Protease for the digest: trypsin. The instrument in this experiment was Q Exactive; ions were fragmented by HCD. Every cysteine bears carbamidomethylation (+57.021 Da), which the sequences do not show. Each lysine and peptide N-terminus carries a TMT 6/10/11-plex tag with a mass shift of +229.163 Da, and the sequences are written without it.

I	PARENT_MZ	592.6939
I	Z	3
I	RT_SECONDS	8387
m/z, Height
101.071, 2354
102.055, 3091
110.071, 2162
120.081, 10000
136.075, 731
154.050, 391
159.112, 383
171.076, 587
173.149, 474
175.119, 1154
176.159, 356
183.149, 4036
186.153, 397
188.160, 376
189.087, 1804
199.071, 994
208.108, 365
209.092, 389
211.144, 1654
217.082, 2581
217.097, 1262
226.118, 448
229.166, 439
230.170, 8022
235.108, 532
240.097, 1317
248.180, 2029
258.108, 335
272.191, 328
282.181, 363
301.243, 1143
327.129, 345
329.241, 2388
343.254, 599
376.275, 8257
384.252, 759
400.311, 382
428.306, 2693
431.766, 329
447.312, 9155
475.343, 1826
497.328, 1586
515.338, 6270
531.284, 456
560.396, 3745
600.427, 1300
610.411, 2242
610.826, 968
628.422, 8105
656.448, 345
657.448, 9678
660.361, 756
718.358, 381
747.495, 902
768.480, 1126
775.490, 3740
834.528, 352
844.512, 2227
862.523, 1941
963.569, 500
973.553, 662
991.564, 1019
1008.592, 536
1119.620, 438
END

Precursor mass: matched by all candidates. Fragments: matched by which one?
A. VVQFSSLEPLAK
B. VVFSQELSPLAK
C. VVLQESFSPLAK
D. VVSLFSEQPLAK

VVSLFSEQPLAK (D). Count of matched b and y ions: 7 for A, 7 for B, 7 for C and 12 for D.

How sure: high, 99%
Peak identities:
* 101.07 = imm Q
* 102.06 = imm E
* 120.08 = imm F
* 183.15 = int PL-CO
* 189.09 = int SE-CO
* 199.07 = int SE-H2O
* 211.14 = int PL
* 217.08 = int SE
* 217.10 = int FS-H2O
* 226.12 = int QP
* 230.17 = tag ion
* 235.11 = int FS
* 240.10 = int EQ-H2O
* 258.11 = int EQ
* 272.19 = y(3)-NH3++
* 282.18 = int PLA
* 301.24 = a(1)
* 329.24 = b(1)
* 376.28 = y(1)
* 400.31 = a(2)
* 428.31 = b(2)
* 447.31 = y(2)
* 497.33 = b(3)-H2O
* 515.34 = b(3)
* 560.40 = y(3)
* 600.43 = a(4)
* 610.41 = b(4)-H2O
* 628.42 = b(4)
* 657.45 = y(4)
* 747.50 = a(5)
* 768.48 = y(5)-NH3
* 775.49 = b(5)
* 834.53 = a(6)
* 844.51 = b(6)-H2O
* 862.52 = b(6)
* 963.57 = a(7)
* 973.55 = b(7)-H2O
* 991.56 = b(7)
* 1119.62 = b(8)